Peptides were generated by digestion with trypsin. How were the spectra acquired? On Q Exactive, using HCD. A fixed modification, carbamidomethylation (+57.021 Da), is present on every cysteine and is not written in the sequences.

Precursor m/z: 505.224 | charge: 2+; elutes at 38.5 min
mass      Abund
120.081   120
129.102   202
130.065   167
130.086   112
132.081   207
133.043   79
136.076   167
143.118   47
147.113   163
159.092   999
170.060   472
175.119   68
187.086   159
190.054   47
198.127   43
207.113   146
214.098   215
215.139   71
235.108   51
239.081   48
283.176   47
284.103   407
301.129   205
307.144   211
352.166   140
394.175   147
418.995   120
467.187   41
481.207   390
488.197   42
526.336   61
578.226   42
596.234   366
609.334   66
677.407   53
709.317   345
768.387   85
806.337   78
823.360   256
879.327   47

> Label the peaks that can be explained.
129.102 -> y1-H2O; 130.086 -> y1-NH3; 133.043 -> imm(C(cam)); 147.113 -> y1; 159.092 -> imm(W); 284.103 -> b2-NH3; 301.129 -> b2; 307.144 -> y2; 394.175 -> y3; 481.207 -> y4; 578.226 -> y5-H2O; 596.234 -> y5; 709.317 -> y6; 806.337 -> y7-NH3; 823.360 -> y7

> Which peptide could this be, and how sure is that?
WNIDSSCK
Match confidence: secure

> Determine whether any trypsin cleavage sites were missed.
Zero missed sites.